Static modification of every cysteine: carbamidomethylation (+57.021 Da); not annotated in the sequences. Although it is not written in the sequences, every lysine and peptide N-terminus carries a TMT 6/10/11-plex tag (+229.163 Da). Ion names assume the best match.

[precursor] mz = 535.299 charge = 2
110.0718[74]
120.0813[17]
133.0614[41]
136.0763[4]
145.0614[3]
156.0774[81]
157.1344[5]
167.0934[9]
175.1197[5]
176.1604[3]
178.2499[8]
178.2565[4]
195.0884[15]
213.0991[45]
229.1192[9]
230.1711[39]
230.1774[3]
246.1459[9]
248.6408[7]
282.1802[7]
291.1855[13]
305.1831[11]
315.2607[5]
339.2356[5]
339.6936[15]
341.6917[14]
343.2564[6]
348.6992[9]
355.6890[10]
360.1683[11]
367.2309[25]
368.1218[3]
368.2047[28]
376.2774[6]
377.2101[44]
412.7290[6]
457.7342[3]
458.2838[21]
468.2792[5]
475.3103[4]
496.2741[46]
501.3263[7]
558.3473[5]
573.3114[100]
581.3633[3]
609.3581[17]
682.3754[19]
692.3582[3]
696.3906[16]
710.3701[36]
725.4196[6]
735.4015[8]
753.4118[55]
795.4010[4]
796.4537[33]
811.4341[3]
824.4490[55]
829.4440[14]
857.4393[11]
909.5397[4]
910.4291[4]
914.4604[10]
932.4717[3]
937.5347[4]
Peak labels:
ion	m/z
y1	133.0614
y2	246.1459
b1	367.2309
b2	496.2741
b3	609.3581
b4	696.3906
b4²⁺	348.6992
b5	753.4118
b5²⁺	377.2101
b6	824.4490
b6²⁺	412.7290
b7	937.5347
y2-NH3	229.1192
b4-H2O²⁺	339.6936
b5-H2O	735.4015
b5-H2O²⁺	368.2047
a1	339.2356
a2	468.2792
a3	581.3633
a5	725.4196
a6	796.4537
a7	909.5397
int SG	145.0614
imm(H)	110.0718
cleaved tag	230.1711
Putative IDs:
* HELSGALN 99%
Formula: C43[13C]4H77N12[15N]O15; Intensity explained: 51%; Taxon: Desulfitobacterium hafniense; Peptide ends: one end was not made by the enzyme; Stretches of unproven order: none

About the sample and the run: Organism of origin: Desulfitobacterium hafniense DCB-2. Conditions of this sample: strain: DCB-2; material: cells; extract: OFF-Gel peptide fraction; fraction: 04. The protein sample was treated with trypsin for digestion. Tandem mass spectra were obtained on Orbitrap Fusion Lumos by means of HCD fragmentation.